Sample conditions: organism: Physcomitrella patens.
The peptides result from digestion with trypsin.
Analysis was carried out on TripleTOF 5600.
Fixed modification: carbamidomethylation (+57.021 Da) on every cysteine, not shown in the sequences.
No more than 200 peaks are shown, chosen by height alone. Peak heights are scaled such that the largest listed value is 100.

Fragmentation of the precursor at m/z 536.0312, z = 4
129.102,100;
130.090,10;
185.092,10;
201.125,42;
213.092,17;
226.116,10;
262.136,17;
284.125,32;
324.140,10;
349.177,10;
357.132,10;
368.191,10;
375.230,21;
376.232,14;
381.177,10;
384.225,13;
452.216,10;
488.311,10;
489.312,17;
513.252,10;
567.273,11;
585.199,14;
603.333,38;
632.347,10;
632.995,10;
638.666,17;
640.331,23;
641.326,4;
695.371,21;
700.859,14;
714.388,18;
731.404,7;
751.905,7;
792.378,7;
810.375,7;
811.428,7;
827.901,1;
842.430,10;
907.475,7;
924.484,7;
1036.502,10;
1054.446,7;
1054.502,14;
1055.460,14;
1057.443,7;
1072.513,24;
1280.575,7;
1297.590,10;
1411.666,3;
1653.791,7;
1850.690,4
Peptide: DLKPGETSLKPDEQDLLDK [secure]
PTMs: none; Share of listed intensity explained: 50%; Cleavages seen: 9 of 18; Neutral mass: 2140.096 Da; Stretches of unproven order: D1-E6, S8-K10, P11-D12, D18-K19
Peak annotations: 129.102 is y1-H2O; 201.125 is a2; 262.136 is y2; 284.125 is int. PGE; 375.230 is y3; 488.311 is y4; 603.333 is y5; 640.331 is b6; 641.326 is b12²⁺; 700.859 is y12²⁺; 731.404 is y6; 842.430 is y7-H2O; 924.484 is b9-NH3; 1054.502 is y9-H2O; 1072.513 is y9; 1653.791 is b15